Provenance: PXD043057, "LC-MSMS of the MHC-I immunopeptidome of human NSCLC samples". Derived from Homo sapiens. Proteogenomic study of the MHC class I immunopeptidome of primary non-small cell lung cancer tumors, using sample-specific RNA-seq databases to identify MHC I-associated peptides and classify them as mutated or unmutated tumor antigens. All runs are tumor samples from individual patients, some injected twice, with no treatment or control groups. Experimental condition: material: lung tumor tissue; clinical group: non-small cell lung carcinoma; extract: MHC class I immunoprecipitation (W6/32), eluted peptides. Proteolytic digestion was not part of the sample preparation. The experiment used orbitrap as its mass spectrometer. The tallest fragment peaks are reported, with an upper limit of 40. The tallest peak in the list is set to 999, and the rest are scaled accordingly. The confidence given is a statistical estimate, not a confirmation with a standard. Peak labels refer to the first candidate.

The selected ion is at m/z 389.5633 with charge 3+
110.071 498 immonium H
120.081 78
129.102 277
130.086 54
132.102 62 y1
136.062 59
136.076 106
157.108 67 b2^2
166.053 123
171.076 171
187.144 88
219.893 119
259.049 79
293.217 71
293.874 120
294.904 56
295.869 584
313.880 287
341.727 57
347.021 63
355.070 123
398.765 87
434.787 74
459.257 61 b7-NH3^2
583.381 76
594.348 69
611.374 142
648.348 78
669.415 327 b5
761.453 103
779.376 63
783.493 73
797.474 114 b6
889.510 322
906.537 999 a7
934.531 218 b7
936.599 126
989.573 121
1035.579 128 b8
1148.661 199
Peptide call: RRKIDQHTL
Confidence: confident, 98%
PTMs: none; Precursor mass error: +0.1 ppm; Matched intensity: 38%; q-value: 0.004; Organism: Homo sapiens; Precursor neutral mass: 1165.668 Da; Stretches of unproven order: K3-D5